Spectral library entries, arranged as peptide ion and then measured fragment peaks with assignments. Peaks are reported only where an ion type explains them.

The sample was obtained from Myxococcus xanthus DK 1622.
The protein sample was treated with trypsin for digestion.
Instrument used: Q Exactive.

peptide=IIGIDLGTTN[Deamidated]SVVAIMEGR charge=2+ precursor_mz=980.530
143.118 136 IG-CO internal
171.113 173 IG internal
175.119 207 y1
199.181 577 a2
201.124 340 ID-CO internal
227.176 522 b2
229.118 206 ID internal
232.141 231 y2
284.197 739 b3
286.140 321 GID internal
342.202 671 IDL internal
361.185 115 y3
399.223 342 IGID internal
484.314 119 a5
492.226 301 y4
512.309 330 b5
605.307 156 y5
676.348 243 y6
874.479 58 y8
961.511 513 y9
1076.543 524 y10
1177.590 357 y11
1278.643 315 y12
1317.660 101 y13-H2O
1335.661 999 y13
1448.743 280 y14
1563.770 478 y15
1733.875 168 y17
Confidence: secure, 99%